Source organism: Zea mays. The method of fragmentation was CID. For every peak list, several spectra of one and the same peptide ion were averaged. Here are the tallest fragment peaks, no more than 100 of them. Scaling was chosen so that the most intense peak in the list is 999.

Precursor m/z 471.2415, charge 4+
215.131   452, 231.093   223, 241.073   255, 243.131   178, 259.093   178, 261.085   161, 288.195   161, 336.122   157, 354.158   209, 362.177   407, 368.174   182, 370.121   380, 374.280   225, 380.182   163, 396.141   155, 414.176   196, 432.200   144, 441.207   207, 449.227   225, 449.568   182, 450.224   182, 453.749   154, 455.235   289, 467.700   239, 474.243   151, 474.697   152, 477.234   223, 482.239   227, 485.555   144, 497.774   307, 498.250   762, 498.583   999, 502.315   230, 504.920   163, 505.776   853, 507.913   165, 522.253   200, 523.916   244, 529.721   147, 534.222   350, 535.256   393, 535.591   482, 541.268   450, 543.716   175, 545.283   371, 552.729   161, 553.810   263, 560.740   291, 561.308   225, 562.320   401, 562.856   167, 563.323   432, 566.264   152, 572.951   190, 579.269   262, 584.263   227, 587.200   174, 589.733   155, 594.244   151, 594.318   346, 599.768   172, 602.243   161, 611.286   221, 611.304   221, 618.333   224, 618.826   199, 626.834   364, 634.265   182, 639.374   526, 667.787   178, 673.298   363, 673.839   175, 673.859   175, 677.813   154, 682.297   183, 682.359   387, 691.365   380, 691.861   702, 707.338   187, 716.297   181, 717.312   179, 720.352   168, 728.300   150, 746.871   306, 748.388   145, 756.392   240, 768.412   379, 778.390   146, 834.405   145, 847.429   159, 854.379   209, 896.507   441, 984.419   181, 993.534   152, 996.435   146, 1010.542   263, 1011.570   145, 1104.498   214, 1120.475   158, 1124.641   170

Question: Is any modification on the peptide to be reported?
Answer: No, there is none to report.

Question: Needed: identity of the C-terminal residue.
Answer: Lysine (K)

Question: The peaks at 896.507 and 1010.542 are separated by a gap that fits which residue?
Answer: Gap of 114.035 observed, consistent with residue mass 114.043 for asparagine (N).

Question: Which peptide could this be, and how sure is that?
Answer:
- ELEEEELNKEHELLK (prob. 0.99)

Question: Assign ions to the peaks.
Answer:
y8^2: 505.776
y5: 639.374
a2: 215.131
y7: 896.507
internal-HEL-H2O: 362.177
y9^2: 562.320
y11-H2O^2: 682.359
y11^2: 691.365
y6: 768.412
y10^2: 626.834
y12-H2O^2: 746.871
y9-NH3^2: 553.810
y8: 1010.542
b14^3: 579.269
y4: 502.315
y10-NH3^2: 618.333
b3-H2O: 354.158
b7-H2O: 854.379
y10-NH3^2 isotope: 618.826
b11-NH3^2: 682.297
b2: 243.131
internal-HEL: 380.182
internal-EHE: 396.141
y8-NH3: 993.534

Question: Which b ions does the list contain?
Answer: b2 and b14.

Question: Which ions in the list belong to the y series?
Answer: y4, y5, y6, y7, y8, y9, y10 and y11.

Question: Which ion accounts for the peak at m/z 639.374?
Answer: It is y5 at m/z 639.374: the last 5 residues (HELLK), charge 1+.